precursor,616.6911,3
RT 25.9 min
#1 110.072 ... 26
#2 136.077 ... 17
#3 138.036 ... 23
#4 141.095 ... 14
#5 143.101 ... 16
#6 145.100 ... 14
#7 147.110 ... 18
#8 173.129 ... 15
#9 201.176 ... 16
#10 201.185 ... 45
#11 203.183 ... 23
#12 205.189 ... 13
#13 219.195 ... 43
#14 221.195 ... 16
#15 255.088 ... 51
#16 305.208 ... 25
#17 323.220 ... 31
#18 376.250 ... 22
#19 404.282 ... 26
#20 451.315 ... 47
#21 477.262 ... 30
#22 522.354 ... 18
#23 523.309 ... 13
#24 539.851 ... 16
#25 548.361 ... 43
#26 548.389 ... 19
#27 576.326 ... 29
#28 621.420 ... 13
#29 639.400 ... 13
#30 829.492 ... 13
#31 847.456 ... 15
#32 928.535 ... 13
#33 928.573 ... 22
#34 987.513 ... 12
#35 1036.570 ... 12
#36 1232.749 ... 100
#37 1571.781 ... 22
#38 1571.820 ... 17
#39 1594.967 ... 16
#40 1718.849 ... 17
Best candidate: [iTRAQ8plex]-AFVYHNFLTK[iTRAQ8plex]
Probability correct: 90%
Alternative assignments: none
Modifications: an iTRAQ 8-plex tag on the N-terminus and an iTRAQ 8-plex tag on K10; Chemical formula: C75[13C]14H134N20[15N]2O20; Error: -2.2 ppm; Intensity explained: 14%; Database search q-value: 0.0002; Protein: procollagen-proline 4-dioxygenase (Ahy_Scaffold1g107160, A0A444WUM2); Residues: 88-97; Neutral mass: 1847.051 Da; Stretches of unproven order: V3-N6, F7-T9
Matched peaks:
#1 110.072 ... 26 = imm. H
#2 136.077 ... 17 = imm. Y
#3 138.036 ... 23 = ?
#4 141.095 ... 14 = ?
#5 143.101 ... 16 = ?
#6 145.100 ... 14 = ?
#7 147.110 ... 18 = ?
#8 173.129 ... 15 = ?
#9 201.176 ... 16 = ?
#10 201.185 ... 45 = ?
#11 203.183 ... 23 = ?
#12 205.189 ... 13 = ?
#13 219.195 ... 43 = ?
#14 221.195 ... 16 = ?
#15 255.088 ... 51 = ?
#16 305.208 ... 25 = ?
#17 323.220 ... 31 = ?
#18 376.250 ... 22 = b1
#19 404.282 ... 26 = ?
#20 451.315 ... 47 = y1
#21 477.262 ... 30 = ?
#22 522.354 ... 18 = ?
#23 523.309 ... 13 = b2
#24 539.851 ... 16 = ?
#25 548.361 ... 43 = ?
#26 548.389 ... 19 = ?
#27 576.326 ... 29 = ?
#28 621.420 ... 13 = ?
#29 639.400 ... 13 = ?
#30 829.492 ... 13 = ?
#31 847.456 ... 15 = ?
#32 928.535 ... 13 = ?
#33 928.573 ... 22 = ?
#34 987.513 ... 12 = ?
#35 1036.570 ... 12 = b6
#36 1232.749 ... 100 = ?
#37 1571.781 ... 22 = ?
#38 1571.820 ... 17 = ?
#39 1594.967 ... 16 = ?
#40 1718.849 ... 17 = ?

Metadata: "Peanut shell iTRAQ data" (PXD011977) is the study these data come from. Organism: Arachis hypogaea. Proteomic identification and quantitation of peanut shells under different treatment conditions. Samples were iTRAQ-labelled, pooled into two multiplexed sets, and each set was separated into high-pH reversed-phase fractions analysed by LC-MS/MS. Sample details: run type: fraction series; material: shell; extract: high-pH reversed-phase peptide fraction; itraq channels: mixed treatment conditions. The peptides result from digestion with trypsin. Tandem mass spectra were obtained on TripleTOF 5600.